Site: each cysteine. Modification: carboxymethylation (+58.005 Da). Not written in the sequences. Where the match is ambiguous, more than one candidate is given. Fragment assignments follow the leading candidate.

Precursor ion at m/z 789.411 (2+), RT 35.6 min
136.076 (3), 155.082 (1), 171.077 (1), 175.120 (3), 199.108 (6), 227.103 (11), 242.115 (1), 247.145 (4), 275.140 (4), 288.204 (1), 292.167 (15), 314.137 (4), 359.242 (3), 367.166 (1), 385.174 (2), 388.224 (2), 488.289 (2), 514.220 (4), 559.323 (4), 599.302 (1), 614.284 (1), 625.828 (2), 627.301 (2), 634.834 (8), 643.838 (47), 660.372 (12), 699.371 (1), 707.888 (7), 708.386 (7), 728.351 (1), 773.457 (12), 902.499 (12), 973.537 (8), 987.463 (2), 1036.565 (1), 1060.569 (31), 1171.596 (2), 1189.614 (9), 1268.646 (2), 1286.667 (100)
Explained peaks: y1 = 175.120; y2 = 288.204; y3 = 359.242; y4 = 488.289; y5 = 559.323; y6 = 660.372; y7 = 773.457; y8 = 902.499; y9 = 973.537; y10 = 1060.569; y11 = 1189.614; y12 = 1286.667; y12(2+) = 643.838; y13(2+) = 707.888; b2 = 292.167; y11-H2O = 1171.596; y12-H2O = 1268.646; y12-H2O(2+) = 634.834; y13-NH3(2+) = 699.371; b2-NH3 = 275.140; PE-CO internal = 199.108; PE internal = 227.103; PES internal = 314.137; PESA internal = 385.174; PESAE internal = 514.220; PESAEL internal = 627.301; imm(Y) = 136.076; y13(2+)+i = 708.386
Candidates: {"YKPESAELTAEAIR": "high, 99%"}
PTMs: none
Elemental formula: C69H112N18O24
Theoretical neutral mass: 1576.8097 Da
Share of listed intensity explained: 94%
Backbone bonds with an ion: 13 of 13
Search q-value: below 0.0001

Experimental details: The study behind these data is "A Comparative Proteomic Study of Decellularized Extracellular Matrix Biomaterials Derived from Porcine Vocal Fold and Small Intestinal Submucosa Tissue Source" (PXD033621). The analysed material came from Sus scrofa. Recorded for this sample: material: vocal fold; treatment: decellularized. Peptides were produced with trypsin as the protease. Instrument | Orbitrap Fusion.